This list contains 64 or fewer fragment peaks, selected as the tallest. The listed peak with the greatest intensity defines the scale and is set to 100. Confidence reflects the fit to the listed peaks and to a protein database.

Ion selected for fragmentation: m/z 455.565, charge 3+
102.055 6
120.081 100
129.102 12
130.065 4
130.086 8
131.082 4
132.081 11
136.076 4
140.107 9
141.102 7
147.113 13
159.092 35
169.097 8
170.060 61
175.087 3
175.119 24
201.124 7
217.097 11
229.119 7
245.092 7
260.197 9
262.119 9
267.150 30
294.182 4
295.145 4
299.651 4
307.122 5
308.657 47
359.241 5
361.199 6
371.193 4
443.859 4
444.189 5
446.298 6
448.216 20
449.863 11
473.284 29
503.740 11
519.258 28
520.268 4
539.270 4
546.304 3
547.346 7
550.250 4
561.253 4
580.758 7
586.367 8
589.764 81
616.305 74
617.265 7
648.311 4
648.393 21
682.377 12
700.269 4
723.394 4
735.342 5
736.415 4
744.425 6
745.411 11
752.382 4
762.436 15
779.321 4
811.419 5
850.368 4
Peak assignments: [(175.12, "y1 +R"), (359.24, "y2 +K[Propionyl]"), (473.28, "y3 +N"), (586.37, "y4 +I"), (779.32, "b6"), (102.06, "imm. E"), (136.08, "imm. Y")]
Putative peptide: NKYEDEINK[Propionyl]R 0.40; else other 0.60
Neutral mass: 1363.673 Da

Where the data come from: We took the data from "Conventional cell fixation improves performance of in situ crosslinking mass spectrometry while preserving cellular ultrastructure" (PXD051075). The study covers Escherichia coli and Homo sapiens. Recorded for this sample: strain: A549; material: cells; treatment: 4% formaldehyde fixation; dose: 1 mM labeling reagent; time: 30 min labeling; medium: Ham's F-12K with 10% FBS. Digestion protease: trypsin. Precursors were fragmented using HCD; instrument: Orbitrap Eclipse.